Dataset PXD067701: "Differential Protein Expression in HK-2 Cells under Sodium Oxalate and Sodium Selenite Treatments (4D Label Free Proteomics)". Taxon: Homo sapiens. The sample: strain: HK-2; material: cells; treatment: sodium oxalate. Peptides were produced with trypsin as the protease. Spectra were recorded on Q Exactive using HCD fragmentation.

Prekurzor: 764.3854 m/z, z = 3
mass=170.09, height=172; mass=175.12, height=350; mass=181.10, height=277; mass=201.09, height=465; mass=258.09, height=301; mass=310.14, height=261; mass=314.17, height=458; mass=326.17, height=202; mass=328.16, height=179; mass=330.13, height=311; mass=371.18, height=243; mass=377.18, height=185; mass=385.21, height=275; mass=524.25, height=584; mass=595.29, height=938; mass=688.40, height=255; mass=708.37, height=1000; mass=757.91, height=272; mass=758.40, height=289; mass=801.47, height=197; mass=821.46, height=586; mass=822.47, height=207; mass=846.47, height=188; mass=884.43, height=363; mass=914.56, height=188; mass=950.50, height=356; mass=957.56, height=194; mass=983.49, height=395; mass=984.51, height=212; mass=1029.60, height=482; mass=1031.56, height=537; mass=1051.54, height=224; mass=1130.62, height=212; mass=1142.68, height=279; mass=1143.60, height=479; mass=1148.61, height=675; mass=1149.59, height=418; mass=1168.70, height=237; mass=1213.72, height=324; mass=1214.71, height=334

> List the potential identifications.
YPLDFTFVC(cam)PTEIIAFSDR
Estimated probability: 0.99

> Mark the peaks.
175.12	y1 +R
377.18	y3 +SD
524.25	y4 +F
595.29	y5 +A
708.37	y6 +I
821.46	y7 +I
950.50	y8 +E
1051.54	y9 +T
1148.61	y10 +P
884.43	b7
983.49	b8 +V
258.09	int C(cam)P
310.14	int PTE-H2O
326.17	int PLD
328.16	int PTE